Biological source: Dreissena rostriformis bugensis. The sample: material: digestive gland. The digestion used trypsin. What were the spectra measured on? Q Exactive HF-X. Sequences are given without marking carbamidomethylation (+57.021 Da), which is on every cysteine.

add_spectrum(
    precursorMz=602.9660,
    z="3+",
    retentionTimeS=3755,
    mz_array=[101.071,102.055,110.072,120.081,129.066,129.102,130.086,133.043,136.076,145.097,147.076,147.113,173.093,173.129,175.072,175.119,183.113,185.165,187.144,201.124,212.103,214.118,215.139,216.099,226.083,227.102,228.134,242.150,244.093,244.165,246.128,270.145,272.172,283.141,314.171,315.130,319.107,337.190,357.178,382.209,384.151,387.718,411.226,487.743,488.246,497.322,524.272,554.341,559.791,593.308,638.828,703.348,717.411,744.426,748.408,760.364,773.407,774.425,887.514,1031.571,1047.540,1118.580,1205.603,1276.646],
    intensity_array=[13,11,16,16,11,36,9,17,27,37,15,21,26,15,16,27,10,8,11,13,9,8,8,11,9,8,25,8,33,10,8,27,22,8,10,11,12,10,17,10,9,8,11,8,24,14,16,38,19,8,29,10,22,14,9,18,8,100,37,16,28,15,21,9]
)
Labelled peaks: 102.055 -> Imm-E | 133.043 -> Imm-C(cam) | 136.076 -> Imm-Y | 147.076 -> a2 | 173.129 -> int. SL-CO | 175.072 -> b2 | 175.119 -> y1 | 183.113 -> int. SL-H2O | 201.124 -> int. SL | 216.099 -> int. NE-CO | 226.083 -> int. NE-H2O | 228.134 -> int. LN | 244.093 -> int. NE | 270.145 -> b3-H2O | 272.172 -> y2 | 315.130 -> int. NEA | 319.107 -> int. SAC | 357.178 -> int. LNE | 387.718 -> y7(2+) | 497.322 -> y4 | 524.272 -> y9(2+) | 554.341 -> y5 | 559.791 -> y10(2+) | 638.828 -> y12(2+) | 703.348 -> y13(2+) | 717.411 -> y6 | 760.364 -> y14(2+) | 774.425 -> y7 | 887.514 -> y8 | 1047.540 -> y9 | 1118.580 -> y10 | 1205.603 -> y11 | 1276.646 -> y12
Proposed sequence: SSLNEASACIGYGPKPR
Match confidence: secure, 99%
Elemental formula: C76H123N23O26S
Precursor mass error: +1.7 ppm
Share of listed intensity explained: 63%
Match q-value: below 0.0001
Order taken from the database: P14-K15